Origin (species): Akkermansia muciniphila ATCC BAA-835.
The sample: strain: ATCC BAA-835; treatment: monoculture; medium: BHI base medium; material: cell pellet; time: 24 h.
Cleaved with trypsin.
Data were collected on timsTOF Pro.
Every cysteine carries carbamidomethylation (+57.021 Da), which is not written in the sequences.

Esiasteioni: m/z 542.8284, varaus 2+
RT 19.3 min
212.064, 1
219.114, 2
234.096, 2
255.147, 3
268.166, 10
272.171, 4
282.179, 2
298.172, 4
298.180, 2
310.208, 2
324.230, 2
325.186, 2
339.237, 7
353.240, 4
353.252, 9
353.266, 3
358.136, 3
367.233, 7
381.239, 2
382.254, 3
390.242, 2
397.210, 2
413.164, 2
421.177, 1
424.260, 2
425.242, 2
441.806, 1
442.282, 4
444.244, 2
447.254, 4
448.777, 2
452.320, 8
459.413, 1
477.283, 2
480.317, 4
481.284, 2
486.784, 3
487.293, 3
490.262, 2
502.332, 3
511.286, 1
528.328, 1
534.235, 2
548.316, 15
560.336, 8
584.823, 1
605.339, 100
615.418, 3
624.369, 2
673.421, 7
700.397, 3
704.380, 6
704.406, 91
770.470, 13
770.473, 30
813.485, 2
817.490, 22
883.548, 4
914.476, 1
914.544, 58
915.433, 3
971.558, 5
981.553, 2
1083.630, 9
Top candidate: LGPIVGYIPR (prob. 99%)
Precursor mass error: -1.7 ppm; Cleavages seen: 8 of 9; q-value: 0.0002; Protein's organism: Akkermansia muciniphila; Measured neutral mass: 1083.642 Da; Residues whose order the peaks leave open: P9-R10
Interpreted peaks: 272.171 = y(2) | 548.316 = y(4) | 605.339 = y(5) | 704.406 = y(6) | 817.490 = y(7) | 914.544 = y(8) | 971.558 = y(9) | 268.166 = b(3) | 480.317 = b(5) | 700.397 = b(7) | 813.485 = b(8) | 255.147 = y(2)-17 | 452.320 = a(5) | 367.233 = int GPIV